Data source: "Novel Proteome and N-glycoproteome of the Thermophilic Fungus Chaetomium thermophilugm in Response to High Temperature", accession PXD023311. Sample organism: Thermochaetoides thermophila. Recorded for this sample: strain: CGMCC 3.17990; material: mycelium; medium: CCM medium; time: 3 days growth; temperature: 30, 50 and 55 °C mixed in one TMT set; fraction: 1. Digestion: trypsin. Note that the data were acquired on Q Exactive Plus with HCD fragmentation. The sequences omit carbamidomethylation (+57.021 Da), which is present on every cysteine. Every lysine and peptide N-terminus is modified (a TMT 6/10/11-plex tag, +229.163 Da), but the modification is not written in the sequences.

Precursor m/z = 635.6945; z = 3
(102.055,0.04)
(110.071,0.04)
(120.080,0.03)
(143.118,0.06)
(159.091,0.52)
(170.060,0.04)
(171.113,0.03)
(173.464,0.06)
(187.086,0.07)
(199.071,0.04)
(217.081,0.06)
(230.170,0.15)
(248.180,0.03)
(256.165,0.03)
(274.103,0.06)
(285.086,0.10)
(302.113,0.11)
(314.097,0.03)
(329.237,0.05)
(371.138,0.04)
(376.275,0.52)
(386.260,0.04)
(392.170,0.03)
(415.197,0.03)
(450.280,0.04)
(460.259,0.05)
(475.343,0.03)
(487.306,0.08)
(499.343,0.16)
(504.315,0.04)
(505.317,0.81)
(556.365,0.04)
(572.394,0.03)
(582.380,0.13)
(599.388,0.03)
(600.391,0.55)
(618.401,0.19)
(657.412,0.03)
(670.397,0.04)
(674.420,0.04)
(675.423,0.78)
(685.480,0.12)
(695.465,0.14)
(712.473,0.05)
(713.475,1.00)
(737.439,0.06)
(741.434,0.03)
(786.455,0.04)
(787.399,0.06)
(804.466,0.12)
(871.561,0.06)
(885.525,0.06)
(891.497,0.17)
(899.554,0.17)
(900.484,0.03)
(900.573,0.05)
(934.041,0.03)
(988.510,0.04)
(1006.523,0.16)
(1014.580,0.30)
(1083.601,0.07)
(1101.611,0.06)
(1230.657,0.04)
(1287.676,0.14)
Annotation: b5 = 713.48 | y2 = 505.32 | y4 = 675.42 | b4 = 600.39 | imm W = 159.09 | y1 = 376.28 | b7 = 1014.58 | y3 = 618.40 | b6 = 899.55 | y6 = 891.50 | b3 = 499.34 | y7 = 1006.52 | tag ion = 230.17 | b10 = 1287.68 | b5-H2O = 695.47 | b4-H2O = 582.38 | y5 = 804.47 | a5 = 685.48 | int. WD = 302.11 | y2-H2O = 487.31 | b8-H2O = 1083.60 | int. SE = 217.08 | int. SEG = 274.10 | b8 = 1101.61 | a6 = 871.56 | int. GL-CO = 143.12 | b1 = 329.24 | y5-H2O = 786.46 | b2 = 386.26 | y7-H2O = 988.51 | b9 = 1230.66 | int. SE-H2O = 199.07 | imm E = 102.06 | int. GL = 171.11 | int. LWD = 415.20 | y4-H2O = 657.41 | a4 = 572.39
Possible identities:
* VGLTLWDSEGLEK: near certain
Modifications: only the fixed ones
Monoisotopic mass: 1904.0661 Da
Matched intensity: 86%
From protein: Putative GTP binding protein (CTHT_0012160, G0S131)
Neutral mass: 1904.062 Da
Order not fixed by the main ion series: none